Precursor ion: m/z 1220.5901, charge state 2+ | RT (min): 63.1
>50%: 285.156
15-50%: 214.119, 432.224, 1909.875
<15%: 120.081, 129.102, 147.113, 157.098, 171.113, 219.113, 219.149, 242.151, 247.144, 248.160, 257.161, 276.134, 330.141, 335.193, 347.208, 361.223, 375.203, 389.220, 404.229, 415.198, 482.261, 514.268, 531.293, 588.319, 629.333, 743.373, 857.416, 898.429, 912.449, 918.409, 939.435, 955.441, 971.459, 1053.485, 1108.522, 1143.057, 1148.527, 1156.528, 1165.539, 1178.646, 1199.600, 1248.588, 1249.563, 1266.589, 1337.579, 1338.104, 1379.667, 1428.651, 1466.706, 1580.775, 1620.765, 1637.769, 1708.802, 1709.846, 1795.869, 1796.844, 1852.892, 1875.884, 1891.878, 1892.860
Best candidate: [Carbamyl]-LGAFVGGSAGNSLTGHNNNFFSTK [very strong, 99%]
Chemical formula: C106H158N32O35
Calculated monoisotopic mass: 2439.1567 Da
Mass error: +3.7 ppm
Share of listed intensity explained: 83%
Bonds covered: 22 of 23
Source protein: Ficolin-1 (FCN1, O00602)
Location: 236-259
Protein's organism: Homo sapiens
Precursor neutral mass: 2439.166 Da
Peak annotations: {"immonium F": 120.081, "a1": 129.102, "y1": 147.113, "b1": 157.098, "b2": 214.119, "internal AF": 219.113, "internal FV-CO": 219.149, "internal FV": 247.144, "y2": 248.160, "a3": 257.161, "internal GAF": 276.134, "b3": 285.156, "internal SAGN": 330.141, "y3": 335.193, "internal GAFV": 375.203, "a4": 404.229, "b4": 432.224, "y4": 482.261, "b5": 531.293, "b6": 588.319, "y5": 629.333, "y6": 743.373, "y7": 857.416, "y17++": 898.429, "y19++": 955.441, "y8": 971.459, "b21++": 1053.485, "y9": 1108.522, "y10": 1165.539, "y11-H2O": 1248.588, "y11-NH3": 1249.563, "y11": 1266.589, "y12": 1379.667, "y13": 1466.706, "y15": 1637.769, "y16": 1708.802, "y19-H2O": 1891.878, "y19-NH3": 1892.860, "y19": 1909.875}

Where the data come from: The sample comes from Homo sapiens. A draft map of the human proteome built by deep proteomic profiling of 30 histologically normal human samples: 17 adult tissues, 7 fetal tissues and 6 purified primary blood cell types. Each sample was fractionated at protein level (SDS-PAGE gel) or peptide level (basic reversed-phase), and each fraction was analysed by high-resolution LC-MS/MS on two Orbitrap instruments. For these spectra the fragmentation method was HCD.